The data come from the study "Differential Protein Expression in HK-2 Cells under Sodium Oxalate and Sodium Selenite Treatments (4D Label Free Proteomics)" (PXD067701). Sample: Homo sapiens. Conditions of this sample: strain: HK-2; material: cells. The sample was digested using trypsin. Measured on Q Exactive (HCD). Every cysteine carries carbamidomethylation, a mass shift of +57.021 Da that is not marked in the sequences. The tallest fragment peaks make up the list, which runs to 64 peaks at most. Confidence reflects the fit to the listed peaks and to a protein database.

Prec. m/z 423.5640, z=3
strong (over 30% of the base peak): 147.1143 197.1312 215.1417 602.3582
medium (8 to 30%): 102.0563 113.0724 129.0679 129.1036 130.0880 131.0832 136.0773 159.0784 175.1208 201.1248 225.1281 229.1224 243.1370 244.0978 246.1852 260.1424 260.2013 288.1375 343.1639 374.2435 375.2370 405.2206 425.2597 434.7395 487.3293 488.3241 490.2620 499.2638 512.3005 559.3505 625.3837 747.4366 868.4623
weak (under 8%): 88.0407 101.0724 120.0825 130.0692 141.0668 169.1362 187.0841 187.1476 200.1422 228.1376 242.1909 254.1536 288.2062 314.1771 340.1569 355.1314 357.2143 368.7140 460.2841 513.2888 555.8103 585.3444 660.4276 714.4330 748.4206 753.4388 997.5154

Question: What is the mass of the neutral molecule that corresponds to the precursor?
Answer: A neutral mass of 1267.670 Da follows from (m/z − 1.00728) × 3.

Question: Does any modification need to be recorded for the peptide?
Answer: None.

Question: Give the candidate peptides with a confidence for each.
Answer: GTLEDQLSHLR
Assignment confidence: secure, 99%

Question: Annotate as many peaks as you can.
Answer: 175.1208 y1; 288.2062 y2; 425.2597 y3; 512.3005 y4; 625.3837 y5; 753.4388 y6; 868.4623 y7; 434.7395 y7^2; 997.5154 y8; 499.2638 y8^2; 555.8103 y9^2; 159.0784 b2; 368.7140 y6-NH3^2; 490.2620 y8-H2O^2; 141.0668 b2-H2O; 254.1536 b3-H2O; 131.0832 a2; 88.0407 imm. D; 101.0724 imm. Q; 102.0563 imm. E

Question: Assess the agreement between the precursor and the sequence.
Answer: Compared with the calculated m/z (423.5580), the error amounts to +14.2 ppm.

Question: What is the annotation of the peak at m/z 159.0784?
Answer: m/z 159.0784 represents b2, namely the first 2 residues (GT), charge 1+.

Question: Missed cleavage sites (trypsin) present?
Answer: No, none.

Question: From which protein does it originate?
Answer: Alpha-actinin-1 (ACTN1, P12814), residues 662 to 672.